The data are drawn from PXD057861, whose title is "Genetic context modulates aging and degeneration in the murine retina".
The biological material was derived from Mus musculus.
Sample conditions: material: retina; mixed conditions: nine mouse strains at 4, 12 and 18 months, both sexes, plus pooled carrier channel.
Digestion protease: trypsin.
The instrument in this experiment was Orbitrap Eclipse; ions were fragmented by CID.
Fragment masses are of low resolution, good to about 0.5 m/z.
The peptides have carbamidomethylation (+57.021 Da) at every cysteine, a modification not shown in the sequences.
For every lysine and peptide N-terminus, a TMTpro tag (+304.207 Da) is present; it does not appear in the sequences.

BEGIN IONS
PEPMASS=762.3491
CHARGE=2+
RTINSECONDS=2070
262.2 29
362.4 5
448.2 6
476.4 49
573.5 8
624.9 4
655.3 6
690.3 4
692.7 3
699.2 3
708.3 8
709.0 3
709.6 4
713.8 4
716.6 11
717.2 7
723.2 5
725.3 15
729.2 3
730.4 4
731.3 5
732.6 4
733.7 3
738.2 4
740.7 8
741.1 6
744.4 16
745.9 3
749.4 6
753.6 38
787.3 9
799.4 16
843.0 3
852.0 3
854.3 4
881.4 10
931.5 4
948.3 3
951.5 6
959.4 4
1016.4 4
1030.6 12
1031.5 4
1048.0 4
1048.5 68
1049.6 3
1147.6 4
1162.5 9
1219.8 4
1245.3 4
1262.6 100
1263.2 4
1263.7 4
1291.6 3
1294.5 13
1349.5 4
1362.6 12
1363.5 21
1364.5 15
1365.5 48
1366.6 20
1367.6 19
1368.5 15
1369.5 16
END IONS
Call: GNPPECGMDSR
Probability correct: 0.99
Modifications: only the fixed ones
Chemical formula: C54[13C]7H99N17[15N]2O22S2
Calculated monoisotopic mass: 1522.6829 Da
Precursor mass error: +0.5 ppm
Backbone bonds with an ion: 10 of 10
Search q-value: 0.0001
Observed mass: 1522.684 Da
Residues whose order the peaks leave open: none
Annotation: 262.2 y2 +SR | 725.3 y6 | 854.3 y7 +E | 951.5 y8 +P | 1048.5 y9 +P | 1162.5 y10 +N | 362.4 b1 +G | 573.5 b3 +NP | 799.4 b5 +PE | 959.4 b6 +C | 1016.4 b7 +G | 1147.6 b8 +M | 1262.6 b9 +D | 1349.5 b10 +S | 708.3 y6-NH3 | 931.5 a6 | 476.4 b2 or y8²⁺ | 753.6 p-H2O²⁺ | 1049.6 y9 iso1